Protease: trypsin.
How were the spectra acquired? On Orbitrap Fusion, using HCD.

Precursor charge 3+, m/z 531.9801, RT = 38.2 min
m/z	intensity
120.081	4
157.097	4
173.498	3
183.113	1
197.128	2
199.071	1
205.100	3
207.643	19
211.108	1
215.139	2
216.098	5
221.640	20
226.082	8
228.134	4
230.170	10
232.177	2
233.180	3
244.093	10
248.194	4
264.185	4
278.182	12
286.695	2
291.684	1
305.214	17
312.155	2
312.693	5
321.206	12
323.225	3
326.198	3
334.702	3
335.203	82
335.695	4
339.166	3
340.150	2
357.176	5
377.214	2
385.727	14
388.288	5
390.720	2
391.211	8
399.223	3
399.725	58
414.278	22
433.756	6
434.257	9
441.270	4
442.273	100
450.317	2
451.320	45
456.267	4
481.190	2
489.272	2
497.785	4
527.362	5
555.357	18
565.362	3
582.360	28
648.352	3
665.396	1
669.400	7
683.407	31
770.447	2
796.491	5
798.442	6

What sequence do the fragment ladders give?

Converting the precursor at m/z 531.9801 (3+) to neutral mass gives 1592.918 Da.

The y series goes from the C-terminus, and its starting value is water plus a proton (19.018):
y1 451.320: +432.302 = K(+304.21)
y2 582.360: +131.040 = M
y3 683.407: +101.047 = T
y4 796.491: +113.084 = L/I
How far from the last y ion to MH+? 797.43 = unidentified residues

Beginning at a proton (1.007), read the b ions from the N-terminus:
b1 442.273: +441.266 = H with the terminal +304.21
b2 555.357: +113.084 = L/I
b3 669.400: +114.043 = N
b4 798.442: +129.042 = E

Spectrum assigned to (tmtpro)-HINELTMK(tmtpro) (calc. 1592.921 Da). The ladders do not distinguish L from I.

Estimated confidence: almost certain, 99%
What each peak is: 442.27: b1, 335.20: b3++, 399.73: b4++, 451.32: y1, 683.41: y3, 582.36: y2, 414.28: a1, 221.64: b1++, 555.36: b2, 305.21: cleaved tag, 278.18: b2++, 244.09: int(NE), 391.21: b4-NH3++, 226.08: int(NE-H2O), 669.40: b3, 798.44: b4, 357.18: int(INE), 527.36: a2, 796.49: y4, 216.10: int(NE-CO), 228.13: int(IN), 456.27: b5++, 497.79: b6-H2O++, 339.17: int(INE-H2O), 326.20: b3-H2O++, 390.72: b4-H2O++, 215.14: int(LT), 770.45: a4, 197.13: int(LT-H2O), 665.40: y3-H2O, 291.68: y2++